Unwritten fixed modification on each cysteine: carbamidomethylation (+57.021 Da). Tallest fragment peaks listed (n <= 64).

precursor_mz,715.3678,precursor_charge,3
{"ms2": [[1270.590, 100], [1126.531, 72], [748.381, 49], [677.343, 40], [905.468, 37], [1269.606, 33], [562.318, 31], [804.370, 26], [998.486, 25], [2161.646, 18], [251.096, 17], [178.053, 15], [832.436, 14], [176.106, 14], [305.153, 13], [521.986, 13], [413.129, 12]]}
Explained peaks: 562.318 [y5], 677.343 [y6 +N[+0.9840]], 748.381 [y7 +A], 1126.531 [y11], 905.468 [b8]
Likeliest peptide: KIVEAYNSIGASYAN[+0.9840]TDKAK
Conf.: 85%
Mods: deamidation on N15
Molecular formula: C94H150N24O33
Calculated monoisotopic mass: 2143.0797 Da
Mass error: +0.9 ppm
From protein: Tetratricopeptide repeat-containing protein (SAMN05444388_1117, A0A1M5T6F1)
Position in protein: 511-530
Neutral mass: 2143.082 Da

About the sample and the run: This sample is of Flavobacterium johnsoniae origin. Sample conditions: strain: CJ1827 (streptomycin-resistant derivative of ATCC 17061); material: cell lysate; medium: Casitone Yeast Extract (CYE); extract: anti-GFP co-immunoprecipitation after DSSO cross-linking. Protease used: trypsin. Instrument = Q Exactive Plus. These are deconvoluted peaks, so an ion of higher charge, the precursor included, can appear at its 1+ m/z.